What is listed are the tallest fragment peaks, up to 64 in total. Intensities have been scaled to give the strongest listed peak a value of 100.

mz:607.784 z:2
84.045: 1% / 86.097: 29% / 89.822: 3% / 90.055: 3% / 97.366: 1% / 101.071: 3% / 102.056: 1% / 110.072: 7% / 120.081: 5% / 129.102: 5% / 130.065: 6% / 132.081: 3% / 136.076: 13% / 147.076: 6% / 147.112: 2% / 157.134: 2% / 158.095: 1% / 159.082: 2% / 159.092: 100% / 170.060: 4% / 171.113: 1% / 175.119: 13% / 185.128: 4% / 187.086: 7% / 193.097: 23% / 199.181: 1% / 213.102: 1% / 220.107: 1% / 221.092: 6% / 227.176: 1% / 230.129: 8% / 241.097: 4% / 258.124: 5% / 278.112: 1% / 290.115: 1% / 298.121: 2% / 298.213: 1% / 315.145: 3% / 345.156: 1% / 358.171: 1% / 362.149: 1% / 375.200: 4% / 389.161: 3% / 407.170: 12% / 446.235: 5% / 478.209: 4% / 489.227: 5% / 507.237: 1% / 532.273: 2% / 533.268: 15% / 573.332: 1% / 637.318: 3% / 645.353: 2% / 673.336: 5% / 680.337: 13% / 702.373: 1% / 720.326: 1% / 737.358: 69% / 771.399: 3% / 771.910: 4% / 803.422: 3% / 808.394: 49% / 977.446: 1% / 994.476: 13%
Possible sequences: {"GYWAGFSAAER": 0.99}
Modifications: none
Bonds covered: 8 of 10
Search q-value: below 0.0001
From protein: Palmitoyl-protein thioesterase ABHD10, mitochondrial (Pden_0956, A1B0M3)
Protein positions: 132-142
Protein's organism: Paracoccus denitrificans
Observed mass: 1213.553 Da
Order not fixed by the main ion series: G1-Y2, A9-E10
Peaks accounted for: {"y1": 175.119, "y3": 375.200, "y4": 446.235, "y5": 533.268, "y6": 680.337, "y7": 737.358, "y8": 808.394, "y9": 994.476, "b2": 221.092, "b3": 407.170, "b4": 478.209, "y1-NH3": 158.095, "y3-NH3": 358.171, "y7-NH3": 720.326, "y9-NH3": 977.446, "y9-NH3^2": 489.227, "b3-H2O": 389.161, "a2": 193.097, "int. WA-CO": 230.129, "int. WA": 258.124, "int. WAG": 315.145, "immonium E-H2O": 84.045, "immonium E": 102.056, "immonium F": 120.081, "immonium Y": 136.076, "immonium W": 159.092}

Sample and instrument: The sample analysed here came from Paracoccus denitrificans SD1. Sample conditions: material: cells. Digest: trypsin. The spectra come from Orbitrap Exploris 480, and fragmentation was by HCD.